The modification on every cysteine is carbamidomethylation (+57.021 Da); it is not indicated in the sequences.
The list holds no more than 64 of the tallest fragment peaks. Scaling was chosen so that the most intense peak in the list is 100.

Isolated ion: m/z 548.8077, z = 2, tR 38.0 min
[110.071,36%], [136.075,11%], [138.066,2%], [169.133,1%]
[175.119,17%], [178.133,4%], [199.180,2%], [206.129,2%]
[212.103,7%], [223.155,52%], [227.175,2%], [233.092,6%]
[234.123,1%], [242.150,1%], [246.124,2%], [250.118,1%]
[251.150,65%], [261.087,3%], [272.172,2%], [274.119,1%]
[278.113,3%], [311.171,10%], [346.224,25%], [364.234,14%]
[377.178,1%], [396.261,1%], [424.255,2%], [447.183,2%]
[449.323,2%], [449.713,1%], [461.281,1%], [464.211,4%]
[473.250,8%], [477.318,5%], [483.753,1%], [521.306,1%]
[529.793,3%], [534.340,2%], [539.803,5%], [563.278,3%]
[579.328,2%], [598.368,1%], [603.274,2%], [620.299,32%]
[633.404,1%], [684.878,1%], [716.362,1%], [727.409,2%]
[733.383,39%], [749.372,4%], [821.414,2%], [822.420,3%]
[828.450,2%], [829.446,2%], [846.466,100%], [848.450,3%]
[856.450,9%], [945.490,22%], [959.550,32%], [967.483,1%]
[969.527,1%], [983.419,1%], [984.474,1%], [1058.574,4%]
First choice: HLLIGVSSDR
Assignment confidence: almost certain, 99%
PTMs: none
Mass error: -2.6 ppm
Share of listed intensity explained: 77%
Bonds covered: 8 of 9
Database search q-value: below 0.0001
Protein's organism: Homo sapiens
Order taken from the database: S8-D9
Marked peaks:
846.466: y8
251.150: b2
223.155: a2
733.383: y7
110.071: imm. H
959.550: y9
620.299: y6
346.224: b3-H2O
175.119: y1
364.234: b3
477.318: b4
539.803: precursor-H2O 2+
464.211: y4
563.278: y5
447.183: y4-NH3
199.180: LL-CO internal
449.323: a4
227.175: LL internal
829.446: y8-NH3
603.274: y6-NH3
828.450: y8-H2O
534.340: b5
633.404: b6
716.362: y7-NH3
377.178: y3

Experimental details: The sample analysed here came from Homo sapiens. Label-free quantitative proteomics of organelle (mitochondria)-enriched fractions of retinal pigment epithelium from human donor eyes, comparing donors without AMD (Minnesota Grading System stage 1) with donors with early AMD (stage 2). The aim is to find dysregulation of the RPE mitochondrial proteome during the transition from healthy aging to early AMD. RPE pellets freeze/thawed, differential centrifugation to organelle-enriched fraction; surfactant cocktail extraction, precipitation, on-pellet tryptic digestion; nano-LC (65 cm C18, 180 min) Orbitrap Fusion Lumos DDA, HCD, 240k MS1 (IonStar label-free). The protease here was trypsin. Measured on Orbitrap Fusion Lumos.